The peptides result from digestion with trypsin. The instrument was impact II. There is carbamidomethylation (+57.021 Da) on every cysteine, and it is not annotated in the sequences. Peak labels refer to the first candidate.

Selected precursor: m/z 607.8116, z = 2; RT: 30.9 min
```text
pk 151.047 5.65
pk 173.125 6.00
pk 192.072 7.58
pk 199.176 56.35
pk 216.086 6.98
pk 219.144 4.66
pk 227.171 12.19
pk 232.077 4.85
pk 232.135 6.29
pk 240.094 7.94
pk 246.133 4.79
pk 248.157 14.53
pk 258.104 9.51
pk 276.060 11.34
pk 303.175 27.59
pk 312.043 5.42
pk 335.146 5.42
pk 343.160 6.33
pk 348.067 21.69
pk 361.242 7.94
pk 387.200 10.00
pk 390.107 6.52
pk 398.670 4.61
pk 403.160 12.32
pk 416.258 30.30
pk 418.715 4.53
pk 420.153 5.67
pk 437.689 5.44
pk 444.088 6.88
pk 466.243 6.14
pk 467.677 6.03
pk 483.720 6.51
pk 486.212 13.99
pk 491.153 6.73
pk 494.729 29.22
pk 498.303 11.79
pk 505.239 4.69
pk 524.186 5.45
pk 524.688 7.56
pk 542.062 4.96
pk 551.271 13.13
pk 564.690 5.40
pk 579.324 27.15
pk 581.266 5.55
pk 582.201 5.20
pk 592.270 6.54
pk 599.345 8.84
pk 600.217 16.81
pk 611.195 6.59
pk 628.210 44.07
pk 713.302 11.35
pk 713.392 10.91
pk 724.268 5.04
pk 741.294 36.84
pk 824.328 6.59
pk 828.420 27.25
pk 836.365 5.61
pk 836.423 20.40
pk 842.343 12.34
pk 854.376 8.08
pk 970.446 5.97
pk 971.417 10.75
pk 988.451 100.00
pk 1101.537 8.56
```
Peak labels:
248.157 → y2 +TK
361.242 → y3 +I
498.303 → y4 +H
599.345 → y5 +T
713.392 → y6 +N
828.420 → y7 +D
988.451 → y8 +C
494.729 → y8^2+
1101.537 → y9 +I
551.271 → y9^2+
227.171 → b2 +LI
387.200 → b3 +C
854.376 → b7
970.446 → y8-H2O
971.417 → y8-NH3
486.212 → y8-NH3^2+
836.365 → b7-H2O
390.107 → internal-CDN
466.243 → internal-NTHI
491.153 → internal-CDNT
Sequence: LICDNTHITK [very high, 99%]
Monoisotopic mass: 1213.6125 Da
Explained intensity: 38%
Backbone bonds with an ion: 8 of 9
Neutral mass: 1213.609 Da
Order taken from the database: T9-K10